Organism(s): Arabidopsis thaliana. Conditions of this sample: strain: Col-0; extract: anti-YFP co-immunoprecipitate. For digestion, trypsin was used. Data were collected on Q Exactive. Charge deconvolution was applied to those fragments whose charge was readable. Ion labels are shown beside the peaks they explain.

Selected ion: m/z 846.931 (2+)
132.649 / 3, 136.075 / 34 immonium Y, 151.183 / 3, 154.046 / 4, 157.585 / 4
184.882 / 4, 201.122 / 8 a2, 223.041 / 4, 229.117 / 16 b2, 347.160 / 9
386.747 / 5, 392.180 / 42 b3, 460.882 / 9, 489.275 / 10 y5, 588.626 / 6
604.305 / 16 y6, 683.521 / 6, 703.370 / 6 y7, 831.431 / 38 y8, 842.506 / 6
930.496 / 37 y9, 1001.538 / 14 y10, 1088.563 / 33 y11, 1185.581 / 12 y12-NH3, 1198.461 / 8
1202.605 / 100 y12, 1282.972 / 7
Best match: DLYVNSAVQVDISGGR (secure)
Matched intensity: 82% | Bond coverage: 10 of 15 | Protein match: Small ribosomal subunit protein eS7z (RPS7A, Q9C514) | Organism: Arabidopsis thaliana | Measured neutral mass: 1691.847 Da | Residues the ladder does not order: D1-L2, I12-R16